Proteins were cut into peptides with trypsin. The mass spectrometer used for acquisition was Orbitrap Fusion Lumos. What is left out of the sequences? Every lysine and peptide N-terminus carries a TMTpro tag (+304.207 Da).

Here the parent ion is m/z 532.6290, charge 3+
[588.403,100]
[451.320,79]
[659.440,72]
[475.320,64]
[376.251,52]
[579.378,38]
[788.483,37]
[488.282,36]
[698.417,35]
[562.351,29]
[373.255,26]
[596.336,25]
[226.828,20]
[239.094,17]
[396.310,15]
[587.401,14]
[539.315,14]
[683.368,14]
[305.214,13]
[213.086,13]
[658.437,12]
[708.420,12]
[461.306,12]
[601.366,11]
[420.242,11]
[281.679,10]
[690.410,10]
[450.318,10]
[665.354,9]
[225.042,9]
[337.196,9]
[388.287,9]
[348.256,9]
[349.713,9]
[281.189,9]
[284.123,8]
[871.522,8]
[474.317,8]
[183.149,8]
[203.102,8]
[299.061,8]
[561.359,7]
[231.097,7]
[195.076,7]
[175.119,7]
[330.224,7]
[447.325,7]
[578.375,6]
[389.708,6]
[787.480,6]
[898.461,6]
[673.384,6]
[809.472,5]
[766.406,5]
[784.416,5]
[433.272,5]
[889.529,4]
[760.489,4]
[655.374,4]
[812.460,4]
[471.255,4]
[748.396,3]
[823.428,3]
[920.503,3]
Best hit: AYGSTNPIN[Deamidated]VVR
Estimated probability: 0.99
PTMs: deamidation on N9 | Mass error: +0.8 ppm | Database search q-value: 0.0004 | Measured neutral mass: 1594.865 Da | Order not fixed by the main ion series: none
Explained peaks:
y(1) 175.119
whole tag 305.214
a(1) 348.256
y(6)^2+ 349.713
y(3) 373.255
b(1) 376.251
y(4)-NH3 471.255
y(4) 488.282
b(2) 539.315
b(3) 596.336
y(5) 601.366
a(4) 655.374
b(4)-H2O 665.354
b(4) 683.368
y(6) 698.417
b(5)-H2O 766.406
b(5) 784.416
y(7) 812.460
b(6) 898.461